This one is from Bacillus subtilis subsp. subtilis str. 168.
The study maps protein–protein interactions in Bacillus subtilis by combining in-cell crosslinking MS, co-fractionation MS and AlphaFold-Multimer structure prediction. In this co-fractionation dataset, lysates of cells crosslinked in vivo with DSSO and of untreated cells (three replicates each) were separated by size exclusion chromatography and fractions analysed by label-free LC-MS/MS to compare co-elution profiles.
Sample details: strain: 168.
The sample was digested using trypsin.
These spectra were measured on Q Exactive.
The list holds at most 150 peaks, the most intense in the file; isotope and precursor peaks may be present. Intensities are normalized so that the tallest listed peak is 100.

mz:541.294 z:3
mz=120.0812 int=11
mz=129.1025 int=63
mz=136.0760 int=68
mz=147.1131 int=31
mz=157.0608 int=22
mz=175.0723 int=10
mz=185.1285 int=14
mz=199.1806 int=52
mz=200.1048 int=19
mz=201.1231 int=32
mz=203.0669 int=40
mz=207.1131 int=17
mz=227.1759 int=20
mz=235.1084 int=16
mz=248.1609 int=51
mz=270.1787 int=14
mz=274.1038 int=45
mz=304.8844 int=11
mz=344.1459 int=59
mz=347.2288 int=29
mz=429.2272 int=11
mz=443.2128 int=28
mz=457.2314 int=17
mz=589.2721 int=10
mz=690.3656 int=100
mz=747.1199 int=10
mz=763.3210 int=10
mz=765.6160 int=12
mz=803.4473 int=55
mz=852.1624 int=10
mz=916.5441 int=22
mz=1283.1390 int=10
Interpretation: SDAYIGVLIDDLVTK, probability 99%
PTMs: none
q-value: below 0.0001
Protein: tRNA uridine 5-carboxymethylaminomethyl modification enzyme MnmG (mnmG, P25812)
Protein positions: 406-420
Measured neutral mass: 1620.860 Da
Peak annotations:
  129.1025 y1-H2O
  136.0760 immonium Y
  147.1131 y1
  175.0723 a2
  199.1806 internal LI-CO
  201.1231 internal VT
  203.0669 b2
  207.1131 internal AY-CO
  227.1759 internal LI
  235.1084 internal AY
  248.1609 y2
  274.1038 b3
  344.1459 internal IDD
  347.2288 y3
  443.2128 internal DDLV
  457.2314 internal LIDD
  690.3656 y6
  803.4473 y7
  916.5441 y8